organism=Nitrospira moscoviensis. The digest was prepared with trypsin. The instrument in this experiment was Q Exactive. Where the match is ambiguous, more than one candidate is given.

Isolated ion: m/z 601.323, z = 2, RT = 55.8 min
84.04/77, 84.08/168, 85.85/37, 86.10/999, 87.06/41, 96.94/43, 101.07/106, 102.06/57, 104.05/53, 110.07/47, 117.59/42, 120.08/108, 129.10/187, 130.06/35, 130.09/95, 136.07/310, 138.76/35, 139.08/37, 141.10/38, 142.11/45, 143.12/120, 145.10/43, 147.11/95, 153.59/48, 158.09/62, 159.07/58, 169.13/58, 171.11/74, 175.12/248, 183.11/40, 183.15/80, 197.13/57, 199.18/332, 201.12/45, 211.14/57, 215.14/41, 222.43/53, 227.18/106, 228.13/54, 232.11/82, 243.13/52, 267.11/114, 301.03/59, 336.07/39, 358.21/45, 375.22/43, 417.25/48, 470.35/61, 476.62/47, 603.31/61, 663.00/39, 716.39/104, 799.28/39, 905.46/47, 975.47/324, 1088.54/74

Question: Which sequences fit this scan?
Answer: {"ILGSDLGEIER": "firm, 99%"}

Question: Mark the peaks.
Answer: y1 +R = 175.12; y3 +IE = 417.25; y5 +GE = 603.31; y6 +L = 716.39; y9 +GSD = 975.47; y10 +L = 1088.54; b2 +IL = 227.18; y1-NH3 = 158.09; a2 = 199.18; internal LG-CO = 143.12; internal LG = 171.11; internal EI-CO = 215.14; internal EI = 243.13; imm(E-H2O) = 84.04; imm(L/I) = 86.10; imm(E) = 102.06

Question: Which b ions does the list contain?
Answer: b2.

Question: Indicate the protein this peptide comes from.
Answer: Copper/silver efflux system, membrane component (cusA, A0A0K2GEE0), residues 685 to 695.